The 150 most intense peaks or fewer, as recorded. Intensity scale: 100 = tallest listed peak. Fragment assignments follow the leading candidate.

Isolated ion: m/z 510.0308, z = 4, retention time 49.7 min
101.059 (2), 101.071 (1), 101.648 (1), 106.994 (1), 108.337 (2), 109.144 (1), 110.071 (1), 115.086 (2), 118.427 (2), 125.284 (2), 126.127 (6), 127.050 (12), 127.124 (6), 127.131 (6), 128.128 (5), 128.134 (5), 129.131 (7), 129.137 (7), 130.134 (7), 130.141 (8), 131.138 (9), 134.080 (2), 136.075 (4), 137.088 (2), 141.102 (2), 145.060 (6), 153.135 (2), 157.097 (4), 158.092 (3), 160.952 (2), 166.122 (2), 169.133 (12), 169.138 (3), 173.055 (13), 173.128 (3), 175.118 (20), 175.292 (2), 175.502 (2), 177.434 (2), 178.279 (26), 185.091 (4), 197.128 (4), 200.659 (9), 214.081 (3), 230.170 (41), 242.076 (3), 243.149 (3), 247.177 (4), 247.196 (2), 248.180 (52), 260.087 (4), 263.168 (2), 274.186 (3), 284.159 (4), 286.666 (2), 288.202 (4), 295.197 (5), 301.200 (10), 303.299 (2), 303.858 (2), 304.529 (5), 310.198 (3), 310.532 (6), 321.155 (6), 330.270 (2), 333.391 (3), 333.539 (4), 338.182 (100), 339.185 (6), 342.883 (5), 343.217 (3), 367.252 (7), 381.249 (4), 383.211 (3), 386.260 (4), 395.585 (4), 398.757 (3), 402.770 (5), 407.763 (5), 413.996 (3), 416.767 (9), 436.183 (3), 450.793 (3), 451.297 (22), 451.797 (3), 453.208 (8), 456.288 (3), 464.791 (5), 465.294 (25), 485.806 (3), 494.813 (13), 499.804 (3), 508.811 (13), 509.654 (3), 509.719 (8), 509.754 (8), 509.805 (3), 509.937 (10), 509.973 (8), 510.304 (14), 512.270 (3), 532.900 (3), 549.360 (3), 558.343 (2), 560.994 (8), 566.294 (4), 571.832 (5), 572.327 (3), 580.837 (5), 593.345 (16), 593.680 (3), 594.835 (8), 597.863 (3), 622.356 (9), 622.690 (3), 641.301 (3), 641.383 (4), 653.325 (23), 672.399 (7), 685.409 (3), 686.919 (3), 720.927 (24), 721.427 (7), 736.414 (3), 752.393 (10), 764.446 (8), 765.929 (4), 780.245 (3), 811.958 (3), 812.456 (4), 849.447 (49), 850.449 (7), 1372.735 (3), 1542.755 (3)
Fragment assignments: y1 +R (175.12); y2 +Y (338.18); y3 +D (453.21); y4 +I (566.29); y5 +S (653.33); y6 +V (752.39); y7 +P (849.45); b8(2+) (594.84); b11(2+) +PVS (736.41); y1-NH3 (158.09); y2-NH3 (321.16); y3-NH3 (436.18); y12-H2O(2+) (765.93); int(PVS) (284.16); int(PVSID) (512.27); Y immonium (136.08); intact tag (230.17); reporter ion (126.13); reporter ion (127.12); reporter ion (127.13); reporter ion (128.13); reporter ion (128.13); reporter ion (129.13); reporter ion (129.14); reporter ion (130.13); reporter ion (130.14); reporter ion (131.14); y2 iso1 (339.19); y7 iso1 (850.45)
Leading candidate: [TMT6plex]-GDSPASSK[TMT6plex]PVSIDYR [99%]
Mods: a TMT 6/10/11-plex tag on the N-terminus and a TMT 6/10/11-plex tag on K8
Formula: C83[13C]8H147N21[15N]2O29
Share of listed intensity explained: 39%
Bonds covered: 7 of 14
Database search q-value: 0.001
Observed mass: 2036.094 Da
Residues whose order the peaks leave open: G1-K8

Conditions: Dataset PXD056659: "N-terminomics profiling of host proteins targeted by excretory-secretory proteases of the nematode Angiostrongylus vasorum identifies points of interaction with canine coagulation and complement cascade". The study covers Canis lupus familiaris and Angiostrongylus vasorum. Sample conditions: material: serum; health: healthy; tmt channels: Angiostrongylus vasorum ESP-treated and PBS control, 5 dogs each; extract: post-polymer N-terminal peptides (TAILS). Enzyme: trypsin. MS2 spectra: HCD, acquired on Orbitrap Fusion Lumos.